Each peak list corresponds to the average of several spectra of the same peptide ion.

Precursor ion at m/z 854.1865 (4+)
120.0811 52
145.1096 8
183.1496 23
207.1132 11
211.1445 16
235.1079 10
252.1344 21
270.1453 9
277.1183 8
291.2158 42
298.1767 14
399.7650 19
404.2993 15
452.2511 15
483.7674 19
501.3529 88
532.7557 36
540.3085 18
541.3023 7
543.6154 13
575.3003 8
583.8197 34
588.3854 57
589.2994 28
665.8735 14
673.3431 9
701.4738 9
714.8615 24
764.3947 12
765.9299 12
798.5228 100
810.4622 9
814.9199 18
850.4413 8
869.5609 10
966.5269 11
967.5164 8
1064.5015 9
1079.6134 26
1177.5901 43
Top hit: [+144.1021]-HK[+144.1021]S[+79.9663]DVEIPATVTAFSFEDDSAPLSPLK[+144.1021]
Conf.: 0.90
Modified residues: an iTRAQ 4-plex tag on the N-terminus, an iTRAQ 4-plex tag on K2, phosphorylation on S3 and an iTRAQ 4-plex tag on K27
Explained intensity: 89%
Bonds covered: 10 of 26
Source protein: Gamma-adducin (Add3, Q9QYB5)
Protein positions: 400-426
Species: Mus musculus
Order not fixed by the main ion series: H1-E6, P8-A9, T10-S20
Peak assignments: 291.2158 y1+; 404.2993 y2+; 501.3529 y3+; 588.3854 y4+; 701.4738 y5+; 798.5228 y6+; 399.7650 y6++; 869.5609 y7+; 1064.5015 b6+; 532.7557 b6++; 1177.5901 b7+; 589.2994 b7++; 673.3431 b9++; 966.5269 b6-H3PO4+; 483.7674 b6-H3PO4++; 1079.6134 b7-H3PO4+; 540.3085 b7-H3PO4++; 714.8615 b10-H2O++; 764.3947 b11-H2O++; 814.9199 b12-H2O++; 810.4622 b13-H3PO4++; 850.4413 b13-H2O++; 183.1496 int(IP-CO); 207.1132 int(FS-CO); 211.1445 int(IP); 235.1079 int(FS); 252.1344 int(PAT-H2O); 270.1453 int(PAT); 277.1183 int(FE); 298.1767 int(PLS); 541.3023 int(PATVTA); 120.0811 Imm-F; 145.1096 tag ion; 967.5164 b6-H3PO4+ isotope

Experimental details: In terms of species, the sample is from Mus musculus. Frag. method: HCD.